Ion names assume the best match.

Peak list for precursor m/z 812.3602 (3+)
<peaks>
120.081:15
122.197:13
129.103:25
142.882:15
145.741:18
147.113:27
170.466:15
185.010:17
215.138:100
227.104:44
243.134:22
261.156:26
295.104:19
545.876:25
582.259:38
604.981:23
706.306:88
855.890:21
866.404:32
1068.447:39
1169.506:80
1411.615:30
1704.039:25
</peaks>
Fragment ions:
* 215.138 = a2
* 1169.506 = y10
* 1068.447 = y9
* 866.404 = y7
* 147.113 = y1
* 261.156 = y2
* 129.103 = y1-H2O
* 243.134 = b2
* 120.081 = imm. F
Call: IESEYMNLTGQTSDSNEQFNK
Match confidence: 90%
Modifications: none; Calculated mass: 2434.0594 Da; Share of listed intensity explained: 48%; Cleavages seen: 6 of 20; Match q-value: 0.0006; Source protein: CAP-Gly domain-containing linker protein 1-like isoform X1 (LOC113491690, A0A7E5V8H7); Organism: Trichoplusia ni; Precursor neutral mass: 2434.059 Da; Order not fixed by the main ion series: I1-E2, S3-Q11, S13-D14, S15-F19

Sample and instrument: Species listed for the study: Spodoptera frugiperda and Trichoplusia ni. Recorded for this sample: strain: High Five; material: cells; extract: tryptic peptides, high pH reversed-phase prefractionated; method: MaxQuant Andromeda peak list, HCD FTMS. Enzyme: trypsin. These are deconvoluted peaks, so an ion of higher charge, the precursor included, can appear at its 1+ m/z.